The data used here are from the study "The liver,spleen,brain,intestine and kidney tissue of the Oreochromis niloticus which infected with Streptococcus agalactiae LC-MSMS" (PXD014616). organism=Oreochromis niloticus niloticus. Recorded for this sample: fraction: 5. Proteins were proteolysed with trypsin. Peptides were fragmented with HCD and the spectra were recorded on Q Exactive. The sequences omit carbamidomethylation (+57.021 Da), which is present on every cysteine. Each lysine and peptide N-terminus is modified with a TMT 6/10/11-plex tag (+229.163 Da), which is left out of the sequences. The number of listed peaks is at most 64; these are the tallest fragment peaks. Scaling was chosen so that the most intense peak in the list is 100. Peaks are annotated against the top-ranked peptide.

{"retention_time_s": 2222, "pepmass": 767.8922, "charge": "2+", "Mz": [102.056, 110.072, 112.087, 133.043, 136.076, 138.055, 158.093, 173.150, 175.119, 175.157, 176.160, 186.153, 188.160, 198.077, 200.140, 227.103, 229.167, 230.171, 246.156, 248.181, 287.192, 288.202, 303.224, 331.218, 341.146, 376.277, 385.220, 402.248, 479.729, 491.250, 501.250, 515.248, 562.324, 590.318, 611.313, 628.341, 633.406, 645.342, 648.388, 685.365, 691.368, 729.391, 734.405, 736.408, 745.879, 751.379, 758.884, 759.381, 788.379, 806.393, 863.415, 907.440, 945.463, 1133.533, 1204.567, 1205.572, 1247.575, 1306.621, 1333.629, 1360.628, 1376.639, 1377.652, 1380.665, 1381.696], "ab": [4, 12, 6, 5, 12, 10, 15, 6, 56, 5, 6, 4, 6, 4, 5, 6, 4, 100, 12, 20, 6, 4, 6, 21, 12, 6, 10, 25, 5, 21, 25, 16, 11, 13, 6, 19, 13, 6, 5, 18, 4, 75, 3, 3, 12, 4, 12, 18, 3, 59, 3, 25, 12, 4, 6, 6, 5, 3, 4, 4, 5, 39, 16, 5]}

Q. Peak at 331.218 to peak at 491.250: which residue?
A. The interval measures 160.032 and matches cysteine (C) with carbamidomethylation, residue mass 160.031.

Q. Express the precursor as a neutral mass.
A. Result 1533.770 Da; calc: (m/z − 1.00728) × 2.

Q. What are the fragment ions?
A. {"y1 +R": 175.119, "y2 +L": 288.202, "y3 +N": 402.248, "y5 +PE": 628.341, "y6 +T": 729.391, "y8 +TD": 945.463, "y10 +CV": 1204.567, "b1 +T": 331.218, "b2 +C": 491.250, "b3 +V": 590.318, "b4 +T": 691.368, "b5 +D": 806.393, "b6 +T": 907.440, "b8 +PE": 1133.533, "b9 +N": 1247.575, "y1-NH3": 158.093, "y3-NH3": 385.220, "y5-NH3": 611.313, "b5-H2O": 788.379, "a1": 303.224, "a3": 562.324, "parent-H2O^2": 758.884, "parent-NH3^2": 759.381, "internal PE": 227.103, "internal PEN": 341.146, "imm E": 102.056, "imm R-NH3": 112.087, "imm C(cam)": 133.043, "cleaved tag": 230.171, "y10 iso1": 1205.572}

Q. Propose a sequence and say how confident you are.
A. TCVTDTPENLR
Reliability: 0.99

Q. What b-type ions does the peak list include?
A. b1, b2, b3, b4, b5, b6, b8 and b9.

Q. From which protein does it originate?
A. LIM and SH3 domain protein 1 (LASP1, A0A669ELI5), residues 63 to 73.